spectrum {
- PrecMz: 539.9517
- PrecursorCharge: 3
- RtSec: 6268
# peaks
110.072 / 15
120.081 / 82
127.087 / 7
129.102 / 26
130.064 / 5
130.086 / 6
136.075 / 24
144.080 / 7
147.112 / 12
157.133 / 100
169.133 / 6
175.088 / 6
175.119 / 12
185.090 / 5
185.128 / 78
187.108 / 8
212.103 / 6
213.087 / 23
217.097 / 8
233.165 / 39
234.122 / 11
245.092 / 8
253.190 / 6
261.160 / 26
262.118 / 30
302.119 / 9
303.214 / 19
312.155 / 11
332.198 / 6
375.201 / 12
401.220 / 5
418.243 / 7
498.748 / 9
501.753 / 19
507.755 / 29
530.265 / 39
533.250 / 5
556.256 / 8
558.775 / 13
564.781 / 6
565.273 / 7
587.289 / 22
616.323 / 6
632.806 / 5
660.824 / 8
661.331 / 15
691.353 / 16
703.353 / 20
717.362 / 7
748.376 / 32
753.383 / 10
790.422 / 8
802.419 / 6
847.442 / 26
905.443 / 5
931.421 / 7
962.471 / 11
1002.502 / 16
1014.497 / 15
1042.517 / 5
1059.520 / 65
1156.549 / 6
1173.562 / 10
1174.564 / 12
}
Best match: LALFNPDVSWD(cam)RK (low); LALFNPD(cam)VSWDRK (very low)
The peaks do not settle the modification site.
Marked peaks under the best match:
mz,ion
120.08,imm(F)
129.10,y1-H2O
130.09,y1-NH3
147.11,y1
157.13,a2
185.09,PD-CO internal
185.13,b2
187.11,VS internal
212.10,NP internal
213.09,PD internal
233.17,LF-CO internal
234.12,FN-CO internal
261.16,LF internal
262.12,FN internal
303.21,y2
312.16,PDV internal
332.20,ALF internal
375.20,LFN internal
530.27,y8^2
587.29,y9^2
660.82,y10^2
717.36,y11^2
748.38,y5
753.38,b7-H2O
847.44,y6
962.47,y7
1059.52,y8
1156.55,y9-NH3
1173.56,y9
1174.56,y9 isotope

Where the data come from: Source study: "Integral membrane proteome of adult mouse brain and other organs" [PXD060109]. Source organism: Mus musculus. Conditions of this sample: genotype: wild type; material: heart; extract: integral membrane fraction (carbonate-extracted); time: adult. Digestion protease: trypsin.